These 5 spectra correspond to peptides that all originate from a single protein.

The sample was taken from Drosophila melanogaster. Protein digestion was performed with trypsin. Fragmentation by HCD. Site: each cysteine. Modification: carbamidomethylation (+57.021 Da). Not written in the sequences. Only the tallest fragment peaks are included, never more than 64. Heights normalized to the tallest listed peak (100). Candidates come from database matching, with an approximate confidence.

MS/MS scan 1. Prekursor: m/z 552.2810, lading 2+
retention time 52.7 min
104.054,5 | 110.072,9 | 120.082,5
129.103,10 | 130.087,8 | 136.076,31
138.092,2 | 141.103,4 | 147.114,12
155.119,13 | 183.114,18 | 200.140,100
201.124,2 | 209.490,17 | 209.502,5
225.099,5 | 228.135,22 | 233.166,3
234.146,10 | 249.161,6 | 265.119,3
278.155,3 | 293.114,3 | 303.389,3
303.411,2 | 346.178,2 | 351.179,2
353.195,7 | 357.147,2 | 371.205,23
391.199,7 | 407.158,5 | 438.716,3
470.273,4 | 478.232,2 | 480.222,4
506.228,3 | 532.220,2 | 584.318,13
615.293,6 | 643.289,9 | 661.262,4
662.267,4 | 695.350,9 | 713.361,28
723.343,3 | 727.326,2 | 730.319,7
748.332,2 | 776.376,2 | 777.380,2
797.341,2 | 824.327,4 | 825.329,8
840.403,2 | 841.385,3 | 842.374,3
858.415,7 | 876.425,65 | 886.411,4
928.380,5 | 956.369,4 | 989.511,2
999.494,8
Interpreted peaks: {"147.11": "y1", "234.15": "y2", "371.21": "y3", "470.27": "y4", "584.32": "y5", "713.36": "y6", "876.43": "y7", "438.72": "y7++", "989.51": "y8", "228.14": "b2", "391.20": "b3", "129.10": "y1-H2O", "130.09": "y1-NH3", "353.20": "y3-H2O", "695.35": "y6-H2O", "858.42": "y7-H2O", "200.14": "a2", "225.10": "HS internal", "265.12": "YE-CO internal", "293.11": "YE internal", "351.18": "NVH internal", "407.16": "YEN internal", "480.22": "ENVH internal", "506.23": "YENV internal", "110.07": "H immonium", "136.08": "Y immonium"}
Peptide matches:
1. NLYENVHSK (confidence 99%)

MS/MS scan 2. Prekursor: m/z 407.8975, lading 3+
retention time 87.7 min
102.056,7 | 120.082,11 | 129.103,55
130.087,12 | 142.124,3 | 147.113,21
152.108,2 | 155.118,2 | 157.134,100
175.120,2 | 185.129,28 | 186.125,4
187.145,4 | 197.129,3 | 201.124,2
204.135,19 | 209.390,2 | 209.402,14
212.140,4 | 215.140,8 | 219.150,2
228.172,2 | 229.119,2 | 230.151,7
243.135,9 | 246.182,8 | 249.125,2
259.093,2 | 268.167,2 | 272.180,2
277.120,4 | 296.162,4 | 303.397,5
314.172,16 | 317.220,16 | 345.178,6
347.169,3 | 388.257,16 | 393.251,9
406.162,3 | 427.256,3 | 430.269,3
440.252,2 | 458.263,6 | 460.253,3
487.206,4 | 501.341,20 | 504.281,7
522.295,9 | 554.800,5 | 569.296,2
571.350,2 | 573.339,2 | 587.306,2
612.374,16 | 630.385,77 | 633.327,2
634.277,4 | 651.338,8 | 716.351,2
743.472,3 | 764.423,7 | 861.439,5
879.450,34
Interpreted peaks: {"147.11": "y1", "246.18": "y2", "393.25": "y3", "197.13": "y3++", "522.30": "y4", "651.34": "y5", "764.42": "y6", "879.45": "y7", "504.28": "y8++", "554.80": "y9++", "215.14": "b2", "458.26": "b4", "571.35": "b5", "129.10": "y1-H2O", "130.09": "y1-NH3", "228.17": "y2-H2O", "633.33": "y5-H2O", "861.44": "y7-H2O", "440.25": "b4-H2O", "187.15": "a2", "430.27": "a4", "345.18": "TKD internal", "406.16": "EEF internal", "487.21": "DIEE internal", "102.06": "E immonium", "120.08": "F immonium"}
Peptide matches:
1. LTKDIEEFVK (confidence 99%)
Further peaks fit a co-eluting peptide: AIELALGK/2 at m/z 407.76, with b2 185.13, y2 204.14, b3 314.17, y3 317.22, y4 388.26, b4 427.26, y5 501.34, y6 630.39, y7 743.47

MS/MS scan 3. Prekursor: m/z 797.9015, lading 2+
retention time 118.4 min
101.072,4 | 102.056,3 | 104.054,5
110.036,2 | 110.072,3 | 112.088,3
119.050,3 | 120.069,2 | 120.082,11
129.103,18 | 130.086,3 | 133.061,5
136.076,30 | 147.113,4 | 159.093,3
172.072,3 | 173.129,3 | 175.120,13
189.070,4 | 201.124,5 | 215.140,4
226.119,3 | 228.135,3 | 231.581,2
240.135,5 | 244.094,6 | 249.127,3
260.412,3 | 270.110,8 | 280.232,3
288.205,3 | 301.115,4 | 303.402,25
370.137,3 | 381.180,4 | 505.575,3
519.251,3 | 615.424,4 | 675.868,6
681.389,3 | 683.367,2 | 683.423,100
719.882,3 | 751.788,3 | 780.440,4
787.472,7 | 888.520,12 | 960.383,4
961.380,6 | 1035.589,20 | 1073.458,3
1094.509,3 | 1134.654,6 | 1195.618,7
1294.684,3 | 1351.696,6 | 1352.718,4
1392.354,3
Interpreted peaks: {"175.12": "y1", "288.21": "y2", "615.42": "y5", "787.47": "y7", "888.52": "y8", "1035.59": "y9", "1134.65": "y10", "1294.68": "y11", "1351.70": "y12", "244.09": "b2", "301.12": "b3", "101.07": "Q immonium", "112.09": "R-NH3 immonium", "120.08": "F immonium"}
Peptide matches:
1. DQGCVFTGDTLLIR (confidence 99%)

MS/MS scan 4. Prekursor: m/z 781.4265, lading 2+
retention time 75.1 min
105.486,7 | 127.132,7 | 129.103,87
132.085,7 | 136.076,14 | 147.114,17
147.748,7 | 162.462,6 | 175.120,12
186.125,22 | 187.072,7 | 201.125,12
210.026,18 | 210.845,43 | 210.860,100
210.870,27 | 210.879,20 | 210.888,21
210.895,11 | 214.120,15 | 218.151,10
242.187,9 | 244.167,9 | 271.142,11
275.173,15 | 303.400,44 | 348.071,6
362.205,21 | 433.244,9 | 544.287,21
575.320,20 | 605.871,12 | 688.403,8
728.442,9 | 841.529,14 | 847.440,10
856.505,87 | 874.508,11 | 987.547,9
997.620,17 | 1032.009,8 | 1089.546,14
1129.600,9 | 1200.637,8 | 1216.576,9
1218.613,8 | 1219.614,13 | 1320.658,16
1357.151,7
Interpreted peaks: {"147.11": "y1", "218.15": "y2", "275.17": "y3", "362.21": "y4", "433.24": "y5", "575.32": "y7", "688.40": "y8", "874.51": "y10", "1219.61": "y13", "1320.66": "y14", "242.19": "b2", "987.55": "b9", "1129.60": "b11", "1200.64": "b12", "129.10": "y1-H2O", "201.13": "y2-NH3", "856.51": "y10-H2O", "214.12": "AAA internal"}
Peptide matches:
1. KLTGCQSVIAAASGAK (confidence 99%)

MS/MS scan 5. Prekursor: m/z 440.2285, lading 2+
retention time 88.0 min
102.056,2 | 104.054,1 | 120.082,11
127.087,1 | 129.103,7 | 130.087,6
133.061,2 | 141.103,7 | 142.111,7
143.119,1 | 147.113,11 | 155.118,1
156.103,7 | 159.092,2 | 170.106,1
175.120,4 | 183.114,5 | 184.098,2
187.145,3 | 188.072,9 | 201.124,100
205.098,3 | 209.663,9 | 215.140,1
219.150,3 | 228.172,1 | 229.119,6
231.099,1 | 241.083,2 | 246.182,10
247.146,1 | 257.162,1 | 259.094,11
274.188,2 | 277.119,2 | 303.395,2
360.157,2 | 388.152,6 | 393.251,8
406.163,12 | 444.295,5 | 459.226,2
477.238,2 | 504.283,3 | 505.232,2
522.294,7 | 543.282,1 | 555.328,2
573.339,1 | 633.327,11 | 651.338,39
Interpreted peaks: {"147.11": "y1", "246.18": "y2", "393.25": "y3", "522.29": "y4", "651.34": "y5", "229.12": "b2", "129.10": "y1-H2O", "130.09": "y1-NH3", "228.17": "y2-H2O", "504.28": "y4-H2O", "633.33": "y5-H2O", "201.12": "a2", "219.15": "FV-CO internal", "231.10": "EE-CO internal", "241.08": "EE-H2O internal", "247.15": "FV internal", "259.09": "EE internal", "277.12": "EF internal", "388.15": "EEF-H2O internal", "406.16": "EEF internal", "505.23": "EEFV internal", "102.06": "E immonium", "120.08": "F immonium"}
Peptide matches:
1. DIEEFVK (confidence 99%)

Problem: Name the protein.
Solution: Persulfide dioxygenase ETHE1, mitochondrial (CG30022;CG30023, Q86PD3).

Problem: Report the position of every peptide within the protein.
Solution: KLTGCQSVIAAASGAK (118-133), DQGCVFTGDTLLIR (170-183), NLYENVHSK (197-205), LTKDIEEFVK (239-248), DIEEFVK (242-248).

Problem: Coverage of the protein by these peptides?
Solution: Of 279 residues, they cover 49 (18%).